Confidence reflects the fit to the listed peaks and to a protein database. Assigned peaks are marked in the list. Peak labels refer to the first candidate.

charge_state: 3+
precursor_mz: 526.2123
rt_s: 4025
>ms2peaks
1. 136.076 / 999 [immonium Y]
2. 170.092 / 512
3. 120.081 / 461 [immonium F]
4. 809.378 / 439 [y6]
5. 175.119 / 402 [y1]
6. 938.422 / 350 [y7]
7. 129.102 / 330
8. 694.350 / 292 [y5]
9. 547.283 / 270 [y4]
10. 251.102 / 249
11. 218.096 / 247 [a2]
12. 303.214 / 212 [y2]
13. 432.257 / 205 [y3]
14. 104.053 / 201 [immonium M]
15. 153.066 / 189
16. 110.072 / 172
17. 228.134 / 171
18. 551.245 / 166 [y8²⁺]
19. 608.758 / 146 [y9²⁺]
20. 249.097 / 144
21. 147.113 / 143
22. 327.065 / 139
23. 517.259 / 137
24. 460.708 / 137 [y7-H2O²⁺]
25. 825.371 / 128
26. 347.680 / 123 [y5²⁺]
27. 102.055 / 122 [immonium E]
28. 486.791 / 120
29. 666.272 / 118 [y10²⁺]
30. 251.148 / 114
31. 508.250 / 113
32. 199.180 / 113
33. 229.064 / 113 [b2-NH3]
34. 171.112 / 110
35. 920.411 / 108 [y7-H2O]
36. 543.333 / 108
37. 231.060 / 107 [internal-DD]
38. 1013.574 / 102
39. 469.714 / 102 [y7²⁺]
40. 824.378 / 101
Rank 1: NMDDYEDFDEKR
Probability: 0.99
Modified residues: none | Formula: C65H93N17O27S | Calculated mass: 1575.6148 Da | Precursor mass error: +0.2 ppm | Bond coverage: 10 of 11 | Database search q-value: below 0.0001 | Precursor neutral mass: 1575.615 Da

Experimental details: Origin (species): Mus musculus. Sample conditions: genotype: wild type; material: intestine; extract: integral membrane fraction (carbonate-extracted); time: adult. enzyme=trypsin.